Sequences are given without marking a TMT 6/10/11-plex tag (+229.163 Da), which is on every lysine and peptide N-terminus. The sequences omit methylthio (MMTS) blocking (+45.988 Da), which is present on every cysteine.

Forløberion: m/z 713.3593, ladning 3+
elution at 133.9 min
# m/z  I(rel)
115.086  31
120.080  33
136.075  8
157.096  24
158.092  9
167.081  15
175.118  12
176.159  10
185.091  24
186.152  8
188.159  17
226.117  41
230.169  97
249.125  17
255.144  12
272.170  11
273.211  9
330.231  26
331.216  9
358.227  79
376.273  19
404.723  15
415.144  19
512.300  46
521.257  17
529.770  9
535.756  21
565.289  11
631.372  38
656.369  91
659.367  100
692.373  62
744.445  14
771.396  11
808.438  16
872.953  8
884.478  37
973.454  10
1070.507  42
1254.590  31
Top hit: QPGFPQPSPSDDPSLSPR [99%]
Molecular formula: C91[13C]4H145N24[15N]O31; Error: -3.8 ppm; Intensity explained: 75%; Backbone bonds with an ion: 10 of 17; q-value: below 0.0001; Neutral mass: 2137.056 Da
Marked peaks:
imm. F: 120.080
int PS-CO: 157.096
y1-NH3: 158.092
int PS-H2O: 167.081
y1: 175.118
int PS: 185.091
int PQ: 226.117
tag ion: 230.169
y2-NH3: 255.144
y2: 272.170
a1: 330.231
b1: 358.227
int PSDD: 415.144
b3: 512.300
y10²⁺: 535.756
a4: 631.372
y6: 656.369
b4: 659.367
y7: 771.396
b6: 884.478
y9: 973.454
y10: 1070.507
y12: 1254.590

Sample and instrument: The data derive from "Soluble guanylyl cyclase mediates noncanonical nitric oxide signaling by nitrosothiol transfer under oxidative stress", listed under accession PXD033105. Species in the dataset: Mus musculus and Rattus norvegicus. Digested with trypsin. Spectra were acquired on Q Exactive HF.